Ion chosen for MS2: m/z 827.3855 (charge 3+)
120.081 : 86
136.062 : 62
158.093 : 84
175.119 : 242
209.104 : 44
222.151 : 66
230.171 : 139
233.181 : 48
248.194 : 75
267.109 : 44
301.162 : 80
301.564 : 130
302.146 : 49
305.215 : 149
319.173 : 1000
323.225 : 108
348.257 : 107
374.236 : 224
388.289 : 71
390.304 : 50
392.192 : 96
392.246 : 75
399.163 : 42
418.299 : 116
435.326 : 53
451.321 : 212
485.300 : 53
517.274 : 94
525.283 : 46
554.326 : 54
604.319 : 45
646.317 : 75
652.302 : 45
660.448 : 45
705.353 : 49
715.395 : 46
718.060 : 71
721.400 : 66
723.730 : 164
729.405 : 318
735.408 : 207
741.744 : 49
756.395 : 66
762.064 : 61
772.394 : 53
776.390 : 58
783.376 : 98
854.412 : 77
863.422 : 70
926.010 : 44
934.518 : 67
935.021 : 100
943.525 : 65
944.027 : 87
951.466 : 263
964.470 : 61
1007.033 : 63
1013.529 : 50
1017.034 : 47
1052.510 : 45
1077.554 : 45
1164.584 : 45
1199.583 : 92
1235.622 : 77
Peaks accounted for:
y1-NH3: 158.093
y1: 175.119
y3-H2O: 301.162
y3-NH3: 302.146
tag ion: 305.215
y3: 319.173
a1: 390.304
b1: 418.299
y7: 705.353
y8: 776.390
y9: 863.422
y10: 964.470
y11: 1077.554
y12: 1164.584
y13: 1235.622
First choice: [TMTpro]-LS[Phospho]RS[Phospho]RT[Phospho]ASLTSAASIDGSR (good) or [TMTpro]-LS[Phospho]RS[Phospho]RTAS[Phospho]LTSAASIDGSR (speculative)
Same sequence; the site is what is uncertain.
Chemical formula: C85[13C]7H166N29[15N]2O42P3 | Backbone bonds with an ion: 10 of 18 | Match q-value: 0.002 | Species: Mus musculus | Order not shown by the fragments: S2-T6, A13-D16, G17-S18

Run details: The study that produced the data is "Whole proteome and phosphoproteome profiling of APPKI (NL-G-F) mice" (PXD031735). organism=Mus musculus. Sample conditions: material: brain. Cleavage enzyme: trypsin. Note that the data were acquired on Q Exactive HF with HCD fragmentation.